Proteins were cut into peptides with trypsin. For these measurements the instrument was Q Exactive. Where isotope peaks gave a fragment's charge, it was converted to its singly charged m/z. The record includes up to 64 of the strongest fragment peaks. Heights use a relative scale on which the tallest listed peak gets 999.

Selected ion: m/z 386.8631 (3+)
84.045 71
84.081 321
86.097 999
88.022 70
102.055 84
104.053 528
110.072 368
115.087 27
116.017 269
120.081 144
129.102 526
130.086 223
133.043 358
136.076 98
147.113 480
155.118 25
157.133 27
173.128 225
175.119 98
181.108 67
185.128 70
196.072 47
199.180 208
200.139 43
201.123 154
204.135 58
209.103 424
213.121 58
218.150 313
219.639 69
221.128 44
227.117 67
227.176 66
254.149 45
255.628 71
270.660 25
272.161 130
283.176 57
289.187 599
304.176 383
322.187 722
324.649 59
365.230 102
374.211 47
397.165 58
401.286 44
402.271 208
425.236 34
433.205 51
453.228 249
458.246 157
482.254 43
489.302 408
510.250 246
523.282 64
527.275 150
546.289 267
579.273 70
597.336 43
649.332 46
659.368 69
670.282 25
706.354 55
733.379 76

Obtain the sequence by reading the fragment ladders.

With m/z 386.8631 and charge 3+, the precursor has a neutral mass of 1157.567 Da.

From the C-terminus, the y series, with water plus one proton (19.018) as its origin:
y1 147.113: +128.095 = K
y2 218.150: +71.037 = A
y3 289.187: +71.037 = A
y4 402.271: +113.084 = L/I
y5 489.302: +87.031 = S
y6 649.332: +160.030 = C(+57.02)
y7 706.354: +57.022 = G
The last y ion falls 452.22 short of MH+, which corresponds to an open gap

Take a proton (1.007) as the start and read the b series from the N-terminus:
b2 209.103: +208.096 = a gap (could be A + H, in either order)
b3 322.187: +113.084 = L/I
b4 453.228: +131.041 = M
b5 510.250: +57.022 = G
b6 670.282: +160.032 = C(+57.02)

What the steps support is [gap 208.096]LMGC(cam)SLAAK; they leave the rest open. Any L could be I.

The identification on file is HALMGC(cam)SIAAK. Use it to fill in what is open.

208.096 Da is HA, whose residues add up to 208.096.
Calculated mass 1157.569 Da; observed 1157.567 Da.

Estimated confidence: firm
Assigned peaks:
84.081 imm. K-NH3
86.097 imm. L/I
104.053 imm. M
110.072 imm. H
129.102 y1-H2O+
130.086 y1-NH3+
133.043 imm. C(cam)
147.113 y1+
157.133 AL-CO internal
181.108 a2+
185.128 AL internal
200.139 y2-H2O+
201.123 y2-NH3+
209.103 b2+
218.150 y2+
227.117 b4++
255.628 b5++
272.161 y3-NH3+
289.187 y3+
304.176 b3-H2O+
322.187 b3+
402.271 y4+
425.236 a4+
453.228 b4+
482.254 a5+
489.302 y5+
510.250 b5+
649.332 y6+
670.282 b6+
706.354 y7+